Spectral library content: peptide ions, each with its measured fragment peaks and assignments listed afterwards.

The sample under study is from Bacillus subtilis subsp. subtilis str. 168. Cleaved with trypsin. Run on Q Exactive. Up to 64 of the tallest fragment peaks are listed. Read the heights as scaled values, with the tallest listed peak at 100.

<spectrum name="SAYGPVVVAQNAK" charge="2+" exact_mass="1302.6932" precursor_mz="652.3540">
<moz>105.496 110.072 111.291 127.087 129.066 129.102 130.086 131.081 136.076 147.113 155.082 159.077 161.105 169.134 171.149 192.070 197.128 198.089 199.144 200.104 210.459 218.150 221.093 224.041 225.686 226.154 227.103 254.150 258.110 260.198 296.195 304.128 320.126 322.140 325.224 332.194 340.187 353.218 359.028 379.162 389.220 417.212 425.286 440.219 443.228 452.289 453.273 460.252 463.280 480.254 508.251 514.258 531.290 539.308 624.405 630.359 729.424 798.471 828.491 925.544 947.450 982.566 1046.517 1145.620</moz>
<ab>1 7 2 4 4 9 6 12 100 11 9 8 2 24 3 2 16 2 3 3 14 3 3 6 2 5 3 10 4 3 11 3 3 4 4 6 3 3 6 2 4 2 2 2 4 2 2 6 2 2 4 2 20 3 4 31 30 7 7 20 3 25 3 4</ab>
<ann>"" "" "" "int(GP-CO)" "" "y1-H2O" "y1-NH3" "a2" "imm Y" "y1" "int(GP)" "b2" "" "int(PV-CO)" "int(VV-CO)" "" "int(PV)" "" "int(VV)" "int(AQ)" "" "y2" "int(YG)" "" "" "" "" "int(GPV)" "" "" "int(PVV)" "b3-H2O" "" "b3" "" "y3" "" "int(GPVV)" "" "b4" "" "int(YGPV)" "" "" "y4-NH3" "" "" "y4" "y9^2" "" "" "y5-NH3" "y5" "" "" "y6" "y7" "" "y8" "y9" "" "y10" "" "y11"</ann>
</spectrum>
Certainty: 0.99

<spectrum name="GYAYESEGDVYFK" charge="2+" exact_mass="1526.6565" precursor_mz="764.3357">
<moz>103.055 120.081 129.102 130.086 136.076 147.113 157.061 174.087 175.119 184.071 193.097 202.082 207.113 214.118 219.149 221.092 235.107 247.111 247.144 265.117 276.172 283.144 288.201 292.129 293.114 294.181 342.140 353.150 360.154 361.188 389.132 389.249 457.245 472.179 488.197 490.298 500.158 556.316 621.343 622.342 720.407 721.409 728.359 791.444 792.448 793.448 857.405 920.482 921.490 922.490 944.436 1022.534 1055.473 1062.541 1073.479 1079.558 1148.582 1166.590 1236.539 1262.621 1264.614 1281.631 1307.579 1391.663</moz>
<ab>4 100 7 4 72 13 4 12 15 4 73 21 26 5 98 75 14 3 35 7 2 3 4 44 7 17 4 3 3 16 4 7 24 3 2 14 3 10 10 27 7 24 14 8 17 21 9 5 11 20 36 26 9 5 24 53 7 43 17 11 8 67 5 3</ab>
<ann>"" "imm F" "y1-H2O" "y1-NH3" "imm Y" "y1" "" "" "" "" "a2" "" "int(YA-CO)" "" "" "b2" "int(YA)" "" "" "int(YE-CO)" "y2-H2O" "" "" "b3" "int(YE)" "y2" "" "" "" "" "int(SEGD)" "" "y3" "" "" "" "" "y4" "" "" "" "" "y6" "" "" "" "y7" "" "" "" "y8" "" "y9-H2O" "" "y9" "" "" "" "y10" "" "" "" "y11" ""</ann>
</spectrum>
Certainty: 0.99

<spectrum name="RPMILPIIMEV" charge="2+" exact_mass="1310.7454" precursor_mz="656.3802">
<moz>101.071 102.055 104.053 110.072 117.265 118.087 120.081 129.102 130.085 134.777 136.076 138.092 143.118 147.113 157.109 169.133 170.065 171.114 175.118 183.113 183.150 185.165 188.074 190.180 197.128 199.179 201.087 201.124 211.108 211.144 217.136 229.118 233.096 242.150 245.131 247.129 261.091 287.399 306.186 324.229 374.175 376.151 378.169 395.029 467.798 498.282 583.376 611.370 639.374 688.331 708.418 708.424 793.511 821.507 889.584 906.596 934.589 953.536 1037.639 1065.629 1194.670</moz>
<ab>3 8 40 3 1 7 12 6 3 1 7 2 1 4 1 4 1 1 3 26 7 2 5 1 2 2 2 3 4 7 9 62 20 1 8 8 45 1 4 5 2 2 5 1 2 5 4 24 2 1 1 15 20 100 1 50 93 1 26 25 1</ab>
<ann>"" "imm E" "imm M" "" "" "y1" "" "" "" "" "" "" "" "" "" "" "" "" "" "" "int(LP-CO)" "" "" "" "" "" "" "" "" "int(LP)" "int(MI-CO)" "y2-H2O" "int(ME-CO)" "" "int(MI)" "y2" "int(ME)" "" "b5^2" "int(ILP)" "int(IME)" "" "y3" "" "b8^2" "b4" "a5" "b5" "" "" "" "b6" "a7" "b7" "" "a8" "b8" "" "a9" "b9" "b10"</ann>
</spectrum>
Certainty: 0.99

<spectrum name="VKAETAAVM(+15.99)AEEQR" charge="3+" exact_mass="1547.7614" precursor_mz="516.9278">
<moz>127.087 129.102 143.118 147.112 162.999 166.086 175.090 175.118 203.085 211.509 274.121 303.178 352.394 359.192 426.199 432.218 531.250 561.258 577.645 588.263 632.303 671.368 687.332 715.341 758.369 779.334 794.998 828.830 829.413 1555.872</moz>
<ab>92 62 13 13 8 9 100 22 50 45 53 15 11 60 10 18 8 10 9 48 48 16 14 20 19 23 11 8 36 12</ab>
<ann>"" "" "" "" "" "" "" "y1" "" "" "" "y2" "" "" "" "y3" "" "y4" "" "" "y5" "b7" "" "" "" "y6" "" "" "" ""</ann>
</spectrum>
Certainty: 0.99